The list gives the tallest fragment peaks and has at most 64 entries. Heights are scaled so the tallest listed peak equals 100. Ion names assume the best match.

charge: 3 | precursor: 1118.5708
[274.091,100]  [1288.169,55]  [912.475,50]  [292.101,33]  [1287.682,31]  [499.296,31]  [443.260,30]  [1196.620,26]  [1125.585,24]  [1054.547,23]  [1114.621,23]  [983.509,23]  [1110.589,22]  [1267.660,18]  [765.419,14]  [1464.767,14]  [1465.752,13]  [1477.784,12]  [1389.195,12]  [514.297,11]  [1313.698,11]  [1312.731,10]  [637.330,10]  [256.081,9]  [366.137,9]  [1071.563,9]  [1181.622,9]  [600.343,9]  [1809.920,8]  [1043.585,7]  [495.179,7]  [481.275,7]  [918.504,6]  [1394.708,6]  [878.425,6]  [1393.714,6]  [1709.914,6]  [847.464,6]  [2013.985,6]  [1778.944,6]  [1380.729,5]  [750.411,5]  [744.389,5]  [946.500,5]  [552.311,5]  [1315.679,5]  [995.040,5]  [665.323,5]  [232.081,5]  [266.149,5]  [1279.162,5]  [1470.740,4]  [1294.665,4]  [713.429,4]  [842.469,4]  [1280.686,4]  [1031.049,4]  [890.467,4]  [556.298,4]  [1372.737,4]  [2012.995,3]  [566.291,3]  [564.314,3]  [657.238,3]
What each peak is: 443.26 is y4, 514.30 is y5 +A, 744.39 is y7 +TE, 912.48 is y9 +PA, 983.51 is y10 +A, 1054.55 is y11 +A, 1125.59 is y12 +A, 1196.62 is y13 +A, 1267.66 is y14 +A, 1477.78 is y16 +PL, 1465.75 is y31++, 266.15 is b3 +APP, 552.31 is b6 +ASK, 750.41 is b8 +PT, 847.46 is b9 +P, 918.50 is b10 +A, 1114.62 is b12 +PV, 1312.73 is b14 +PT, 1709.91 is b19, 1071.56 is y24-H3PO4++, 1778.94 is b20-H3PO4, 995.04 is b22-H3PO4++, 481.28 is internal PPASK
Peptide call: APPASKPTPAPVPTPTGAAS(ph)PLAAAAAPATEAPQAK (fairly confident, 95%)
Modified residues: phosphorylation on S20 | Molecular formula: C146H238N39O49P | Theoretical neutral mass: 3352.7068 Da | Precursor mass error: -4.8 ppm | Cleavages seen: 19 of 35 | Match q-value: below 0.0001 | Protein match: Neural cell adhesion molecule 1 (NCAM1, A0A1D5R867) | Position in protein: 940-975 | Order not fixed by the main ion series: A1-P3, A4-S5, P7-T8, P11-V12, P13-T14, P15-A19, P21-L22, P28-A29, T30-E31, P33-K36

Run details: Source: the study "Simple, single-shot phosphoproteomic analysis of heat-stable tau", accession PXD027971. Organisms in this study: Macaca mulatta and Rattus norvegicus. The sample: material: dorsolateral prefrontal cortex; time: 28.6 years of age; age group: aged; extract: heat-stable fraction, total lysate (unenriched). Protease for the digest: trypsin. Spectra were acquired on Q Exactive.